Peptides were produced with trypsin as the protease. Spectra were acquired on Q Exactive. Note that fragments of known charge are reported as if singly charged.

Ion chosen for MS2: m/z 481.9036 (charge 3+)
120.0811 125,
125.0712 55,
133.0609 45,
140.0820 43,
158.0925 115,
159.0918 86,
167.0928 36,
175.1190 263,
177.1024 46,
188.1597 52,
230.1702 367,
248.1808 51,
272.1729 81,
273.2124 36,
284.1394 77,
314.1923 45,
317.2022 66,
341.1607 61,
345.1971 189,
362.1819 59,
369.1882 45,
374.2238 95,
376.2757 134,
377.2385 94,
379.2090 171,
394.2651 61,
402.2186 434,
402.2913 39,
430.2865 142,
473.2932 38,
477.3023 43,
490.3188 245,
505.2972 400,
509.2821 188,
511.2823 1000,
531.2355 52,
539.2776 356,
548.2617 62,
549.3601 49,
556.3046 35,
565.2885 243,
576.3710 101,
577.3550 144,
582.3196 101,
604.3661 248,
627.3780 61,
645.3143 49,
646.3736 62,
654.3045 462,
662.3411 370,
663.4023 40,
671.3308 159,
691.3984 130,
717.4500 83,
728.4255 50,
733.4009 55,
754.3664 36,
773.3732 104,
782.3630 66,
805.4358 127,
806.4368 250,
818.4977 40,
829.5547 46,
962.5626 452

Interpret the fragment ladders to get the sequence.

For the precursor at m/z 481.9036 in charge state 3+, the neutral mass is 1442.689 Da.

y-ion series, C-terminus onward, starting at 19.018 (water plus a proton):
y1 175.1190: +156.1012 = R
y3 379.2090: +204.0900 = a gap consistent with F + G
y4 565.2885: +186.0795 = W
y5 662.3411: +97.0526 = P
Subtracting the last y ion from MH+: 781.36 = a gap of unknown composition

b series | from N-terminus | start H+ (1.007):
b1 345.1971: +344.1898 = D with the terminal +229.16
b2 402.2186: +57.0215 = G
b3 539.2776: +137.0590 = H
b4 654.3045: +115.0269 = D
b5 782.3630: +128.0585 = Q

Result: [TMT6plex]-DGHDQPW<gap 204.0900>R, incomplete where a mass is shown.

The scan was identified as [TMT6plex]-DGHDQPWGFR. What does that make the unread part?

Gap 204.0900 -> GF (204.090)
The whole peptide comes to 1442.689 Da, against 1442.689 measured.

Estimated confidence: firm, 99%
Annotation: immonium F at 120.0811 | y1-NH3 at 158.0925 | immonium W at 159.0918 | y1 at 175.1190 | tag ion at 230.1702 | PW internal at 284.1394 | a1 at 317.2022 | PWG internal at 341.1607 | b1 at 345.1971 | y3-NH3 at 362.1819 | a2 at 374.2238 | y3 at 379.2090 | b2 at 402.2186 | a3 at 511.2823 | b3 at 539.2776 | y4-NH3 at 548.2617 | y4 at 565.2885 | y5-NH3 at 645.3143 | b4 at 654.3045 | y5 at 662.3411 | a5 at 754.3664 | y6-NH3 at 773.3732 | b5 at 782.3630